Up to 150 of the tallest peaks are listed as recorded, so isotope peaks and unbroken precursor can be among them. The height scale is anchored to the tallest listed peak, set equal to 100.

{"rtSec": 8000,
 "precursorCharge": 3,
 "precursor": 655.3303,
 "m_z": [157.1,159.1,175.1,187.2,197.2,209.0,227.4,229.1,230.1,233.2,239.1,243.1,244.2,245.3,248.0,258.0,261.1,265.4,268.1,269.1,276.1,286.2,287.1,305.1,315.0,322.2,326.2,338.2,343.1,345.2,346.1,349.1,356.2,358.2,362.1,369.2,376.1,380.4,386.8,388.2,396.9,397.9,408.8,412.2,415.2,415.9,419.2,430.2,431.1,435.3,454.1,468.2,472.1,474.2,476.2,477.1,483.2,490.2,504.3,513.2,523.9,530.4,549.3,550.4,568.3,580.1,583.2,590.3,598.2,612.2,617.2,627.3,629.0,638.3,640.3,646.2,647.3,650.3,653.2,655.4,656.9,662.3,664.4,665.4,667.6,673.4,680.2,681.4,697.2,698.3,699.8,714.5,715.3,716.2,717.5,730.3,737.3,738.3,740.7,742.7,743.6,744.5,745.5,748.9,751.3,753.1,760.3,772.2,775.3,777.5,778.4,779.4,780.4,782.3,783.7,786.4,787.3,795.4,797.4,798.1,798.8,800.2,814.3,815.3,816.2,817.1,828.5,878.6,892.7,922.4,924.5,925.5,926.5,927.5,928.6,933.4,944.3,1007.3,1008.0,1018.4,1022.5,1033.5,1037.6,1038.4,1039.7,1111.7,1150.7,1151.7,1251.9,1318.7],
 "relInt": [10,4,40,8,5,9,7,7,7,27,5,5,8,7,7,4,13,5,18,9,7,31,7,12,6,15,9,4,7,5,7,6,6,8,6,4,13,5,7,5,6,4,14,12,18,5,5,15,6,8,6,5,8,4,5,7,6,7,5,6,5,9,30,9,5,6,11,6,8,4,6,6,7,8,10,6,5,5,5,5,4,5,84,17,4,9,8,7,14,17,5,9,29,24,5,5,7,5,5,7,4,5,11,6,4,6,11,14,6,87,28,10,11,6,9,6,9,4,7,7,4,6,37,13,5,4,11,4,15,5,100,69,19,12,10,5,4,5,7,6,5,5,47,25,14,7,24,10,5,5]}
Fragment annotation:
175.1  y1 +R
322.2  y2 +F
435.3  y3 +I
549.3  y4 +N
664.4  y5 +D
777.5  y6 +I
924.5  y7 +F
1037.6  y8 +L
1150.7  y9 +L
286.2  b2 +[Acetyl]-DQ
415.2  b3 +E
472.1  b4 +G
715.3  b6 +QD
814.3  b7 +V
157.1  y1-H2O
305.1  y2-NH3
268.1  b2-H2O
454.1  b4-H2O
583.2  b5-NH3
697.2  b6-H2O
698.3  b6-NH3
797.4  b7-NH3
550.4  y4 M+1
665.4  y5 M+1
778.4  y6 M+1
815.3  b7 M+1
925.5  y7 M+1
1038.4  y8 M+1
1151.7  y9 M+1
Possible peptides:
#1 [Acetyl]-DQEGQDVLLFIDNIFR	0.65
Observed mass: 1962.969 Da

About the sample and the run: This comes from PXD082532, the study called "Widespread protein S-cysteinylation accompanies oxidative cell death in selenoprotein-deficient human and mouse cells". Species listed for the study: Homo sapiens and Mus musculus. Sample conditions: extract: in-gel tryptic digest. The proteins were cleaved with trypsin. Data were collected with HCD fragmentation on Orbitrap Fusion Lumos. MS2 resolution: low (0.5 m/z tolerance).